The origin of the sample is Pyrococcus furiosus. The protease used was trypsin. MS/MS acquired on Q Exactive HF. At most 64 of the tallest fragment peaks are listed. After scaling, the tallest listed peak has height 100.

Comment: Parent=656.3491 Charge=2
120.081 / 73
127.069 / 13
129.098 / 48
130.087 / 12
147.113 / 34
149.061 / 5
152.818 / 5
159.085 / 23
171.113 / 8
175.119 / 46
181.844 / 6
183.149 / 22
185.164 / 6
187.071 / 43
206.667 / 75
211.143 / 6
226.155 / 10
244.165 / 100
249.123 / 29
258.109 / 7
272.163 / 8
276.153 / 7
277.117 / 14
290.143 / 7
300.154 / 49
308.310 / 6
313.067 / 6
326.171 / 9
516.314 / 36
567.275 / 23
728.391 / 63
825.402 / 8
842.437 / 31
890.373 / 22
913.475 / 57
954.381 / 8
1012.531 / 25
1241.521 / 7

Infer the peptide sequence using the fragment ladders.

Precursor m/z 656.3491, charge 2+, neutral mass 1310.684 Da.

Start at 19.018 (water plus a proton) and follow the y series from the C-terminus:
y1 175.119: +156.101 = R
y2 290.143: +115.024 = D
y4 516.314: +226.171 = perhaps L/I + L/I
y6 728.391: +212.077 = a gap (could be D + P, in either order)
y7 842.437: +114.046 = N
y8 913.475: +71.038 = A
y9 1012.531: +99.056 = V
Taking the last y ion from MH+ leaves 299.16 = a gap (could be L/I + W, in either order)

Take a proton (1.007) as the start and read the b series from the N-terminus:
b? 187.071: +186.064 = a gap (could be W, or A + D, or E + G, in either order)
b? 300.154: +113.083 = L/I

That gives <gap 186.064>LVAN<gap 212.077><gap 226.171>DR; these steps do not settle the rest. Read L as L or I.

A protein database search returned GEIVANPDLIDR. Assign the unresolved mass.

186.064 = GE (calculated 186.064)
212.077 = PD (calculated 212.080)
226.171 = LI (calculated 226.168)
Its calculated mass is 1310.683 Da, and the precursor gives 1310.684.

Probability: 99%
Assignments:
y1: 175.119
y2: 290.143
y4: 516.314
y6: 728.391
y7: 842.437
y8: 913.475
y9: 1012.531
b2: 187.071
b3: 300.154
y7-NH3: 825.402
b6-NH3: 567.275
a3: 272.163
int. VA: 171.113
int. PDL: 326.171